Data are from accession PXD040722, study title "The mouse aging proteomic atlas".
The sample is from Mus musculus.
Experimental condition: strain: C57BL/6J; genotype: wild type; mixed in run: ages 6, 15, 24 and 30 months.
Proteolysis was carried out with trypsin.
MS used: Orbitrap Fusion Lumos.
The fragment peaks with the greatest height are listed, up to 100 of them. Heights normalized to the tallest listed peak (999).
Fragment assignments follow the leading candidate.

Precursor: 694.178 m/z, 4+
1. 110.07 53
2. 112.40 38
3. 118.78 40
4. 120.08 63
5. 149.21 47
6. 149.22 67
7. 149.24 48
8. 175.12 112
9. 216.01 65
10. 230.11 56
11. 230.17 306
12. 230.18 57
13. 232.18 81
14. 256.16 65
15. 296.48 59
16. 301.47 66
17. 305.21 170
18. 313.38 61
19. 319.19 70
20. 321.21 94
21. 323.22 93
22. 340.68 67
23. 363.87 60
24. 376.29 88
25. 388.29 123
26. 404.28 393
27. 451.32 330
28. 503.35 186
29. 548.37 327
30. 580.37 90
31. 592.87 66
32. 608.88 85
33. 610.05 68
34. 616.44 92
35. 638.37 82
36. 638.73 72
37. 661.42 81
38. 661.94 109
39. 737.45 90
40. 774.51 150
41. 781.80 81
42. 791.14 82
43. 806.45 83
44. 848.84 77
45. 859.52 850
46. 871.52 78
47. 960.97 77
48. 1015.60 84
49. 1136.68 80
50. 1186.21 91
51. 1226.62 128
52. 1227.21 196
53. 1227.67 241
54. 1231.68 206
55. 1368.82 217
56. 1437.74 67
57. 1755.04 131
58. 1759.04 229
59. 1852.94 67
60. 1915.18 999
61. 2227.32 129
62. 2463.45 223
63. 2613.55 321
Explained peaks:
305.21 tag ion
376.29 a_1
404.28 b_1
451.32 y_1
503.35 b_2
548.37 y_2
616.44 b_3
638.37 b_8²⁺
859.52 b_5
1015.60 y_13²⁺
1915.18 y_12
Peptide candidates:
1. [TMTpro]-VVIQDPYRLPGPPGK[TMTpro]PK[TMTpro] (confidence 0.99)
Modifications: a TMTpro tag on the N-terminus, a TMTpro tag on K15 and a TMTpro tag on K17
Monoisotopic mass: 2772.6836 Da
Explained intensity: 40%
Order taken from the database: P6-R8, L9-K15